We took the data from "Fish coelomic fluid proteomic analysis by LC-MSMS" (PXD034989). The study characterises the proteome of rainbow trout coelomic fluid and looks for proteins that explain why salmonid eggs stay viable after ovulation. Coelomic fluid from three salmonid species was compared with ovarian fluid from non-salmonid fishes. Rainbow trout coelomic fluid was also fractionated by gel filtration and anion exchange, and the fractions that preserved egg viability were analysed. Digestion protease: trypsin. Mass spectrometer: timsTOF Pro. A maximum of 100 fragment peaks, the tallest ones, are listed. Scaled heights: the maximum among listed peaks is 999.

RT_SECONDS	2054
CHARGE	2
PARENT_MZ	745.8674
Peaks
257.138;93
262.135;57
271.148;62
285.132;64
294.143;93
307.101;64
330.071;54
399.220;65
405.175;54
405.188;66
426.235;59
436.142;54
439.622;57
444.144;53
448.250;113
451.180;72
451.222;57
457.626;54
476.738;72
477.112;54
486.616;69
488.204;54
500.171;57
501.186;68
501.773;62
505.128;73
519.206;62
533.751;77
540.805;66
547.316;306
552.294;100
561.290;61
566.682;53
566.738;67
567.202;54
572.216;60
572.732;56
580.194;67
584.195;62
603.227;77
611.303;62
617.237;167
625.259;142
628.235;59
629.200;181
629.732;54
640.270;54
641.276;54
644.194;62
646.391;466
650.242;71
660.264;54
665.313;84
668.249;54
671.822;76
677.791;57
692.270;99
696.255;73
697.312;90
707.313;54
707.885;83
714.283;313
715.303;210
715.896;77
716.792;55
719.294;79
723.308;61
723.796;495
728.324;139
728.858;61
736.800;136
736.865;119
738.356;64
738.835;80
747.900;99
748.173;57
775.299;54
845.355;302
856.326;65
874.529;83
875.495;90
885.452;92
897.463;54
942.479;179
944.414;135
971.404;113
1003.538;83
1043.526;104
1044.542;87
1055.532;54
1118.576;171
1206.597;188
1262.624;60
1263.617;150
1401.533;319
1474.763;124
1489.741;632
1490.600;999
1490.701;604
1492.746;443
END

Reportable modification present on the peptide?
No.

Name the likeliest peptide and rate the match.
VEGSDEEVVVATTR
Certainty: 0.99

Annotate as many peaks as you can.
y4: 448.250
b5: 488.204
y5: 547.316
b6: 617.237
y6: 646.391
prec-H2O(2+): 736.865
b8: 845.355
b9: 944.414
y9: 1003.538
y10: 1118.576
y12: 1262.624

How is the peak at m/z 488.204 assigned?
Ion: b5. m/z: 488.204. Corresponds to the first 5 residues (VEGSD), charge 1+.

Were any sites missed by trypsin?
No, none.